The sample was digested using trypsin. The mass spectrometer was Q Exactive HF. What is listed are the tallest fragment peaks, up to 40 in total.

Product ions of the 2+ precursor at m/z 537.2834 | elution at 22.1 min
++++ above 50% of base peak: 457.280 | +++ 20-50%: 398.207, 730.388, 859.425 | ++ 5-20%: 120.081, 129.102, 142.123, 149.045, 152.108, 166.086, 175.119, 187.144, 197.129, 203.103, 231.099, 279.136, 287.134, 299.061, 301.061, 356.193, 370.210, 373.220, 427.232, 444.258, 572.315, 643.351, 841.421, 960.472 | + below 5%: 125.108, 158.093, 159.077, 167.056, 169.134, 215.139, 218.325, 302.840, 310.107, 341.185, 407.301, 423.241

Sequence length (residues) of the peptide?
Peptide length = 10 residues.

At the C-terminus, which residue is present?
R, that is, arginine.

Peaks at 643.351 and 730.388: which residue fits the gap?
A residue mass of 87.032, that of serine (S), matches the observed gap of 87.037.

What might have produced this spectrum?
1) LTESAQAPTR 0.99

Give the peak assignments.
{"y1": 175.119, "y3": 373.220, "y4": 444.258, "y5": 572.315, "y6": 643.351, "y7": 730.388, "y8": 859.425, "y9": 960.472, "b2": 215.139, "y1-17": 158.093, "y3-17": 356.193, "y4-17": 427.232, "y8-18": 841.421, "b2-18": 197.129, "a2": 187.144, "SA internal": 159.077, "TE-28 internal": 203.103, "TE internal": 231.099, "SAQ internal": 287.134, "QAPT internal": 398.207}

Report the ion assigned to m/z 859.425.
The m/z 859.425 peak is y8, meaning the last 8 residues (ESAQAPTR), charge 1+.

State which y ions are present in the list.
y1, y3, y4, y5, y6, y7, y8 and y9.

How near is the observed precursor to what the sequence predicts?
m/z (calc) = 537.2829; error = +0.9 ppm.

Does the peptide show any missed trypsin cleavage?
Zero.